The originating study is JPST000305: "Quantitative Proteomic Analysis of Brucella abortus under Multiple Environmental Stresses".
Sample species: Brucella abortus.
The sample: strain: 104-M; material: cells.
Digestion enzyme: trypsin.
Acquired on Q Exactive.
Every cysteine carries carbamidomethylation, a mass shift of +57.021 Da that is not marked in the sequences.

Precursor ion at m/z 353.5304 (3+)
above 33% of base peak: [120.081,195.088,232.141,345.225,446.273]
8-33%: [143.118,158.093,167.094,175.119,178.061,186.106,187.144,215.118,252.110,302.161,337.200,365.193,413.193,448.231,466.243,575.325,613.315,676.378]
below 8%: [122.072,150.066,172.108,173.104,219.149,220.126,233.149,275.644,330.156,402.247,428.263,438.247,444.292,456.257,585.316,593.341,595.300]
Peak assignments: 175.119 = y1; 232.141 = y2; 345.225 = y3; 446.273 = y4; 593.341 = y5; 195.088 = b2; 252.110 = b3; 365.193 = b4; 466.243 = b5; 613.315 = b6; 158.093 = y1-NH3; 428.263 = y4-H2O; 676.378 = y6-H2O; 448.231 = b5-H2O; 595.300 = b6-H2O; 167.094 = a2; 337.200 = a4; 438.247 = a5; 585.316 = a6; 120.081 = immonium F
Proposed sequence: GHGLTFTIGR, 99%
Molecular formula: C47H75N15O13; Theoretical neutral mass: 1057.5669 Da; Backbone bonds with an ion: 8 of 9; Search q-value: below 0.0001; Precursor neutral mass: 1057.569 Da; Residues whose order the peaks leave open: G1-H2